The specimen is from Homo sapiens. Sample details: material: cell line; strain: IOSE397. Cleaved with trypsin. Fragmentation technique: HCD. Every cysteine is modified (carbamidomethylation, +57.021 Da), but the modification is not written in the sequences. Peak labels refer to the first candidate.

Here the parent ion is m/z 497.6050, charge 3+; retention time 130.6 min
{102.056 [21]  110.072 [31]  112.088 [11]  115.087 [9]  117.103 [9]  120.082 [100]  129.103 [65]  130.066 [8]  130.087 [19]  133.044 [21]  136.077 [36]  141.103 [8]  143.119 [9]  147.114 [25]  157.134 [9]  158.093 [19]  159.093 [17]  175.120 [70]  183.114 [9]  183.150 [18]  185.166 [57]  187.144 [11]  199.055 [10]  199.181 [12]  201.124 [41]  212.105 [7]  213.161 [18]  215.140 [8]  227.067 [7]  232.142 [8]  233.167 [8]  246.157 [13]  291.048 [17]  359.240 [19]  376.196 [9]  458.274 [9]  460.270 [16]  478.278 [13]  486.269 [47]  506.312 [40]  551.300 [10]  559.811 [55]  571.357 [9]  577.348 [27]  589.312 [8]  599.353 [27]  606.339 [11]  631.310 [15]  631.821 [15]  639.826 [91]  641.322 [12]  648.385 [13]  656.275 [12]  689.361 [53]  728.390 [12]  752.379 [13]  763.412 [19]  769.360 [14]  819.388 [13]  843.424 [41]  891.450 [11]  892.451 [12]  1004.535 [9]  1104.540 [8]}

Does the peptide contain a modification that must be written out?
Negative.

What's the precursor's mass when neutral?
By the relation M = (m/z − 1.00728) × 3, M is 1489.793 Da.

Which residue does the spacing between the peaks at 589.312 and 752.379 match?
With a residue mass of 163.063, tyrosine (Y) matches the gap of 163.067.

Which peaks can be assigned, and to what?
{"immonium E": 102.056, "immonium R-NH3": 112.088, "immonium C(cam)": 133.044, "immonium Y": 136.077, "y1-NH3": 158.093, "immonium W": 159.093, "y1": 175.120, "a2": 185.166, "b2": 213.161, "y3": 460.270, "y8-NH3++": 551.300, "y8++": 559.811, "y4": 589.312, "y9-NH3++": 631.310, "y9++": 639.826, "y10++": 689.361, "y5": 752.379, "y6-NH3": 891.450, "y7-NH3": 1004.535}

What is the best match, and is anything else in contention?
IVCPIRYEWVR [99%]
Likely co-fragmented peptide: RISEIEDAAFLAR [z=3] - y2 246.157, y3 359.240, b4 486.269, y4 506.312, y5 577.348, b5 599.353, y6 648.385, y7 763.412, b7 843.424, y8 892.451